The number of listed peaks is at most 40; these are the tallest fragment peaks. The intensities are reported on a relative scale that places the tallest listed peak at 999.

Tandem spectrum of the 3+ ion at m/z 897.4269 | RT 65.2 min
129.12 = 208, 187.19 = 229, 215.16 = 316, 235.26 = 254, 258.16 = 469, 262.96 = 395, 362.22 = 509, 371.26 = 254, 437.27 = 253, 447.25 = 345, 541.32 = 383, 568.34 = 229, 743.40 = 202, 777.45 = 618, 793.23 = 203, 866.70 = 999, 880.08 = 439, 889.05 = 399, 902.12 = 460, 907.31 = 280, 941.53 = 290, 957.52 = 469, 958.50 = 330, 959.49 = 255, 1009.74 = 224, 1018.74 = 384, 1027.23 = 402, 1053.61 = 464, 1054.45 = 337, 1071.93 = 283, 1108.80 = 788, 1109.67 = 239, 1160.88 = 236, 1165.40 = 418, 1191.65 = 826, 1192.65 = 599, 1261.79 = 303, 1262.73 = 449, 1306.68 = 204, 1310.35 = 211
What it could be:
1. QELTLSSEAPQEADSFMGVESGHIK [strong]
Calculated monoisotopic mass: 2689.2541 Da | Share of listed intensity explained: 46% | Cleavages seen: 10 of 24 | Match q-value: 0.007 | From protein: Microtubule-associated protein 2 (Map2, P20357) | Position in protein: 1082-1106 | Organism: Mus musculus | Precursor neutral mass: 2689.259 Da | Peptide ends: one end was not made by the enzyme
Assigned peaks:
129.12 = 208 "y1-H2O", 187.19 = 229 "unassigned", 215.16 = 316 "unassigned", 235.26 = 254 "unassigned", 258.16 = 469 "b2", 262.96 = 395 "unassigned", 362.22 = 509 "unassigned", 371.26 = 254 "b3", 437.27 = 253 "y4-NH3", 447.25 = 345 "unassigned", 541.32 = 383 "y5", 568.34 = 229 "b5-NH3", 743.40 = 202 "unassigned", 777.45 = 618 "unassigned", 793.23 = 203 "unassigned", 866.70 = 999 "y16²⁺", 880.08 = 439 "unassigned", 889.05 = 399 "unassigned", 902.12 = 460 "y17²⁺", 907.31 = 280 "unassigned", 941.53 = 290 "b9-H2O", 957.52 = 469 "y9", 958.50 = 330 "y9 M+1", 959.49 = 255 "unassigned", 1009.74 = 224 "y19²⁺", 1018.74 = 384 "unassigned", 1027.23 = 402 "unassigned", 1053.61 = 464 "y20²⁺", 1054.45 = 337 "unassigned", 1071.93 = 283 "unassigned", 1108.80 = 788 "unassigned", 1109.67 = 239 "unassigned", 1160.88 = 236 "y22²⁺", 1165.40 = 418 "unassigned", 1191.65 = 826 "y11", 1192.65 = 599 "y11 M+1", 1261.79 = 303 "unassigned", 1262.73 = 449 "unassigned", 1306.68 = 204 "y12", 1310.35 = 211 "unassigned"

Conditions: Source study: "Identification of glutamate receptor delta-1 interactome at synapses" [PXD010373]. Material from Mus musculus was analysed. Recorded for this sample: strain: Swiss; material: brain synaptic membrane fraction; time: postnatal day 15; extract: immunoprecipitation, on-bead tryptic digest. Cleaved with trypsin. MS/MS on Orbitrap Fusion Lumos, fragmentation by HCD. MS2 resolution: low (0.5 m/z tolerance).